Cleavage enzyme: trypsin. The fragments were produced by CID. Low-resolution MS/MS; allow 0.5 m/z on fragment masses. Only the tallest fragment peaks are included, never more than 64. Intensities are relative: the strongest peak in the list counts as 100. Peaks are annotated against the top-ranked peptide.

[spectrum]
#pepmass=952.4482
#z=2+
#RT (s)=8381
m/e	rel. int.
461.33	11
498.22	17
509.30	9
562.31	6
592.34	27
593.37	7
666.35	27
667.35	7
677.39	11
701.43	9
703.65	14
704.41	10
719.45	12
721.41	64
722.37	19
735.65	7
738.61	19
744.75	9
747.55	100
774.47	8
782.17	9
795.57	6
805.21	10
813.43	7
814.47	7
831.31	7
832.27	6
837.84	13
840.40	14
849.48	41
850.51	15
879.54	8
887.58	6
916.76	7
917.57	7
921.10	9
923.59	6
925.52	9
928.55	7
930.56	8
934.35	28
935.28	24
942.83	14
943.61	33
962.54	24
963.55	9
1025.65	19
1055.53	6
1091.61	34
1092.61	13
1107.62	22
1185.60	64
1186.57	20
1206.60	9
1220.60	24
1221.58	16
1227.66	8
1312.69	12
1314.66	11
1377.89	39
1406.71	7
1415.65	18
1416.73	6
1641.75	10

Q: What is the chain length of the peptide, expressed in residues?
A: 16 residues.

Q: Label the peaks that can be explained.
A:
| m/z | ion |
|---|---|
| 461.33 | y4 |
| 592.34 | y5 |
| 721.41 | y6 |
| 849.48 | y7 |
| 962.54 | y8 |
| 1091.61 | y9 |
| 1220.60 | y10 |
| 1406.71 | y11 |
| 747.55 | y12 2+ |
| 805.21 | y13 2+ |
| 840.40 | y14 2+ |
| 498.22 | b5 |
| 813.43 | b7 |
| 1055.53 | b9 |
| 1312.69 | b11 |
| 666.35 | b6-H2O |
| 795.57 | b7-H2O |
| 943.61 | prec-H2O 2+ |
| 593.37 | y5 isotope |
| 722.37 | y6 isotope |
| 850.51 | y7 isotope |
| 963.55 | y8 isotope |
| 1092.61 | y9 isotope |
| 1221.58 | y10 isotope |

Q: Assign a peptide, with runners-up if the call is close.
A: [Gln->pyro-Glu]-QLADSWEELKEMTANR [99%]

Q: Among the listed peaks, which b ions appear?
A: b5, b7, b9 and b11.

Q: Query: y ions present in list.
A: y4, y5, y6, y7, y8, y9, y10, y11, y12, y13 and y14.